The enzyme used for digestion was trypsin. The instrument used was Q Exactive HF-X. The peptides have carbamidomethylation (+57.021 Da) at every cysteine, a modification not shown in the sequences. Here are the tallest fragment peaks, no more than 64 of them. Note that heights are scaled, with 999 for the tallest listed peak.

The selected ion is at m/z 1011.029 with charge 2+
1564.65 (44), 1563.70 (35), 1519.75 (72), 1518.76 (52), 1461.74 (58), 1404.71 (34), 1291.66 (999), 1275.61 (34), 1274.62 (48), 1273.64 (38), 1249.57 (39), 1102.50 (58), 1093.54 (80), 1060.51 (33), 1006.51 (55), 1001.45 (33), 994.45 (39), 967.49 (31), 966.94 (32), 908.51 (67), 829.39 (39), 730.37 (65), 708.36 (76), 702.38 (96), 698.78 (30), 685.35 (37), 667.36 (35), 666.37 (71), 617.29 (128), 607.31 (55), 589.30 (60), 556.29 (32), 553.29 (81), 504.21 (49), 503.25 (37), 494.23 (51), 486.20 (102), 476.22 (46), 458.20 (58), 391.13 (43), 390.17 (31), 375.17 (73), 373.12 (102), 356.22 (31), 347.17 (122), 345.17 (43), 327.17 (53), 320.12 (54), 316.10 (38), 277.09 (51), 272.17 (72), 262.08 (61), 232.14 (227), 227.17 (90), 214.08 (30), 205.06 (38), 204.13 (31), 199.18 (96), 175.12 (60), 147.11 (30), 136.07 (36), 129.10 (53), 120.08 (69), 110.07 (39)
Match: LLEM(+15.99)GGIPTSGQITLFDGR (90%)
Molecular formula: C88H145N23O29S | Calculated mass: 2020.0299 Da | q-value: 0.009
Peak identities: {"y12": 1291.66, "y2": 232.14, "b6": 617.29, "y3": 347.17, "a2": 199.18, "a7": 702.38, "b2": 227.17, "b6-CH4SO": 553.29, "y6": 708.36, "internal M(+15.99)GGI": 375.17, "b7-CH4SO": 666.37, "imm. F": 120.08, "b7": 730.37, "internal M(+15.99)GG": 262.08, "a6": 589.30, "y1": 175.12, "y5": 607.31, "internal FDG": 320.12, "internal EM(+15.99)": 277.09, "y4": 494.23, "y12-NH3": 1274.62, "internal EM(+15.99)GG": 391.13, "internal M(+15.99)G": 205.06, "y12-H2O": 1273.64, "b4": 503.25, "b3": 356.22, "internal LEM(+15.99)": 390.17}